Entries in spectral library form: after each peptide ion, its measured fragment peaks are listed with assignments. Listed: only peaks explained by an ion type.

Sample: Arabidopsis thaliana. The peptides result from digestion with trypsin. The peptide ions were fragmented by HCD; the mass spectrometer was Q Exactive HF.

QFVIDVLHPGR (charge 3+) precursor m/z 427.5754
120.081: 25 (imm. F)
155.082: 2 (internal-PG)
158.093: 2 (y1-NH3)
175.119: 29 (y1)
185.165: 17 (internal-VI-CO)
187.108: 13 (internal-DV-CO)
201.124: 3 (internal-ID-CO)
213.160: 7 (internal-VI)
215.101: 5 (internal-DV)
223.155: 2 (internal-LH-CO)
229.119: 9 (internal-ID)
232.141: 8 (y2)
233.630: 22 (y4^2)
235.119: 5 (internal-HP)
248.141: 10 (a2)
251.150: 12 (internal-LH)
258.124: 15 (b2-H2O)
259.106: 2 (b2-NH3)
290.172: 9 (y5^2)
311.183: 2 (y3-H2O)
312.166: 15 (y3-NH3)
328.187: 15 (internal-VID)
329.193: 100 (y3)
339.708: 7 (y6^2)
350.220: 2 (internal-VLH)
357.192: 10 (b3-H2O)
397.220: 10 (y7^2)
421.568: 2 (precursor-H2O^3)
449.228: 2 (y4-NH3)
453.762: 5 (y8^2)
466.253: 45 (y4)
470.278: 3 (b4-H2O)
579.338: 27 (y5)
585.303: 36 (b5-H2O)
678.406: 16 (y6)
684.373: 15 (b6-H2O)
793.428: 23 (y7)
797.457: 2 (b7-H2O)
906.512: 3 (y8)
Estimated probability: 0.99

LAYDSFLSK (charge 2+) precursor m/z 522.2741
120.081: 37 (imm. F)
129.102: 61 (y1-H2O)
130.087: 15 (y1-NH3)
136.076: 100 (imm. Y)
147.113: 24 (y1)
157.133: 33 (a2)
185.129: 23 (b2)
234.146: 20 (y2)
347.225: 10 (y3)
581.326: 7 (y5)
696.359: 10 (y6)
859.417: 17 (y7)
930.459: 9 (y8)
Estimated probability: 0.99

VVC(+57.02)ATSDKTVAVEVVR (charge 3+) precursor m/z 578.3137
133.043: 19 (imm. C(cam))
171.149: 100 (a2)
175.119: 59 (y1)
189.087: 13 (internal-TS)
199.144: 21 (b2)
204.080: 20 (internal-C(+57.02)A-CO)
232.075: 19 (internal-C(+57.02)A)
373.256: 19 (y3)
502.297: 34 (y4)
601.368: 18 (y5)
672.407: 67 (y6)
687.885: 13 (y13^2)
767.902: 21 (y14^2)
771.474: 20 (y7)
872.523: 51 (y8)
1115.647: 14 (y10)
Estimated probability: 0.99

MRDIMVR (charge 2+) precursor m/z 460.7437
158.093: 31 (y1-NH3)
175.119: 100 (y1)
271.123: 27 (b2-NH3)
386.154: 7 (b3-NH3)
395.226: 6 (y6^2)
403.177: 31 (b3)
516.261: 24 (b4)
518.314: 46 (y4)
619.310: 12 (a5)
633.340: 45 (y5)
647.302: 62 (b5)
772.420: 10 (y6-NH3)
Estimated probability: 0.99